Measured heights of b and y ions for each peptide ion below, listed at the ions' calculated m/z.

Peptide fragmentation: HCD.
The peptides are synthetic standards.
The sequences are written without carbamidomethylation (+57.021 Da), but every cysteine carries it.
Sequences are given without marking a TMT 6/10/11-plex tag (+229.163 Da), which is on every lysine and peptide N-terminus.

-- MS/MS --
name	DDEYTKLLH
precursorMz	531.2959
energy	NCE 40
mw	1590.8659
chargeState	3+
   mass/charge      Abundance     annotation
--------------------------------------------
       156.077            100             y1
       269.161              9             y2
       345.197              6             b1
       382.245              1             y3
       460.224             14             b2
       589.267             18             b3
       605.821             50           b6^2
       662.363             19           b7^2
       718.906              4           b8^2
       752.330              4             b4
       853.378              2             b5

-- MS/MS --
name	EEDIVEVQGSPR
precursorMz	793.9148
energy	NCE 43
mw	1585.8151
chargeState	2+
   mass/charge      Abundance     annotation
--------------------------------------------
       175.119             22             y1
       272.172             33             y2
       359.213             38             b1
       416.225             14             y4
       488.255             17             b2
       544.284              7             y5
       603.282            100             b3
       643.352             23             y6
       716.366             43             b4
       772.395              6             y7
       815.435             27             b5
       871.463              7             y8
       944.477             34             b6
       984.547             22             y9
      1043.546              6             b7
      1099.574              6            y10
      1171.604              2             b8
      1228.617              7            y11

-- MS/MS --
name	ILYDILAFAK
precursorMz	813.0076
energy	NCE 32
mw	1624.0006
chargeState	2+
   mass/charge      Abundance     annotation
--------------------------------------------
       343.254             69             b1
       376.276             44             y1
       447.313             36             y2
       456.338             57             b2
       594.381             42             y3
       619.402             23             b3
       665.418             51             y4
       734.429            100             b4
       778.502             44             y5
       847.513             40             b5
       891.586             49             y6
       960.597             43             b6
      1006.613             28             y7
      1031.634             35             b7
      1169.677             42             y8
      1178.702             21             b8
      1249.739             11             b9
      1282.761             51             y9

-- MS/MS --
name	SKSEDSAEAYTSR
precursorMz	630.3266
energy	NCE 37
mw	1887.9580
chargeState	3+
   mass/charge      Abundance     annotation
--------------------------------------------
       175.119             36             y1
       262.151              5             y2
       317.202              6             b1
       337.734              8           b2^2
       363.199              7             y3
       381.250              5           b3^2
       445.771             15           b4^2
       503.284            100           b5^2
       526.262              7             y4
       546.800             18           b6^2
       582.319             24           b7^2
       597.299             31             y5
       646.840             78           b8^2
       682.359             66           b9^2
       726.342              9             y6
       763.891             16          b10^2
       786.889              5          y12^2
       797.379              8             y7
       814.414              5          b11^2
       857.930             24          b12^2
       884.411             48             y8
       999.438             10             y9
      1092.594              1             b6
      1128.480              3            y10
      1215.512              6            y11
      1292.673              1             b8
      1363.711              2             b9

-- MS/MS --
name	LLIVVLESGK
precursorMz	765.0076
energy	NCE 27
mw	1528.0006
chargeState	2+
   mass/charge      Abundance     annotation
--------------------------------------------
       343.254             76             b1
       376.276             21             y1
       433.297             39             y2
       456.338             66             b2
       520.329             77             y3
       569.422            100             b3
       649.372             72             y4
       668.491             75             b4
       762.456            100             y5
       767.559             89             b5
       861.524             81             y6
       880.643             59             b6
       960.593             75             y7
      1009.686             38             b7
      1073.677             30             y8
      1096.718             22             b8
      1186.761             41             y9

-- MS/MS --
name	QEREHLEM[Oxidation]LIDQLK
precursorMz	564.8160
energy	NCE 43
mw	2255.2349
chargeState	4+
   mass/charge      Abundance     annotation
--------------------------------------------
       245.184              1           y2^2
       303.830              3           b5^3
       322.190              1           b3^2
       341.524              3           b6^3
       358.229              2             b1
       376.276             93             y1
       384.538             23           b7^3
       386.711              5           b4^2
       433.550             32           b8^3
       455.241             52           b5^2
       487.271              2             b2
       489.360             40             y2
       511.783             24           b6^2
       576.304            100           b7^2
       617.418             13             y3
       643.372              1             b3
       649.822             59           b8^2
       706.364              8           b9^2
       732.445             22             y4
       772.415              1             b4
       820.419              2          b11^2
       845.529              1             y5
       909.474              2             b5